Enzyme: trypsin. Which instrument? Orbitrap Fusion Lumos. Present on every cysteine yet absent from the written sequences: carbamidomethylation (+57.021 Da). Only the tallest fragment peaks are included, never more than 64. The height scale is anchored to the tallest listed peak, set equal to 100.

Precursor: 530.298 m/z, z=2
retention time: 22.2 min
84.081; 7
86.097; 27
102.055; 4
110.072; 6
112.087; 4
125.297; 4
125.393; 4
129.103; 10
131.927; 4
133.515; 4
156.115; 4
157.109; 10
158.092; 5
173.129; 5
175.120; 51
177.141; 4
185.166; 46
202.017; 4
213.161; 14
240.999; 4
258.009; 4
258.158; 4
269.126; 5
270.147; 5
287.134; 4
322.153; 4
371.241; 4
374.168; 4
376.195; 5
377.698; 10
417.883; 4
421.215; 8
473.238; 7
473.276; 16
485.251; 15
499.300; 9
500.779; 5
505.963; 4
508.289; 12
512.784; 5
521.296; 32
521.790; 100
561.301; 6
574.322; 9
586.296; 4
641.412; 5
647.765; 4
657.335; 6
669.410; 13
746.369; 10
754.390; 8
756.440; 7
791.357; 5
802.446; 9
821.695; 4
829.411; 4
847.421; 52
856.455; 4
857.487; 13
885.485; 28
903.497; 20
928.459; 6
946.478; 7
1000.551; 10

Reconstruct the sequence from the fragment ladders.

The precursor is at m/z 530.298, its charge is 2+, and its neutral mass is 1058.581 Da.

y-ion series, C-terminus onward, starting at 19.018 (water plus a proton):
y1 175.120: +156.102 = R
y? 561.301: +386.181 = a gap, not read here
y? 802.446: +241.145 = a gap (could be L/I + Q, in either order)
y? 903.497: +101.051 = T
The gap from the last y ion to the whole peptide (MH+) is 156.09, which corresponds to R

From the N-terminus, the b series, with one proton (1.007) as its origin:
b2 258.158: +257.151 = a gap (could be E + K, or R + T, in either order)
b3 371.241: +113.083 = L/I
b4 499.300: +128.059 = Q
b6 669.410: +170.110 = a gap (could be A + V, or G + L/I, in either order)
b7 756.440: +87.030 = S
b8 885.485: +129.045 = E
Gap from the last b ion to MH+ - H2O: 156.09 = R

Reading, N- to C-terminus: RTLQ[170.110]SER (unresolved stretches are given as masses). Any L could be I.

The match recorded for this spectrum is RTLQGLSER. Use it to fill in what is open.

170.110 = GL (calculated 170.106)
Its calculated mass is 1058.583 Da, and the precursor gives 1058.581.

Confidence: confident, 99%
Matched peaks: 86.10 -> Imm-L/I, 102.06 -> Imm-E, 112.09 -> Imm-R-NH3, 157.11 -> y1-H2O, 158.09 -> y1-NH3, 175.12 -> y1, 258.16 -> b2, 287.13 -> y2-NH3, 371.24 -> b3, 374.17 -> y3-NH3, 499.30 -> b4, 521.30 -> precursor-H2O^2, 521.79 -> precursor-NH3^2, 561.30 -> y5, 641.41 -> a6, 669.41 -> b6, 756.44 -> b7, 802.45 -> y7, 857.49 -> a8, 885.49 -> b8, 903.50 -> y8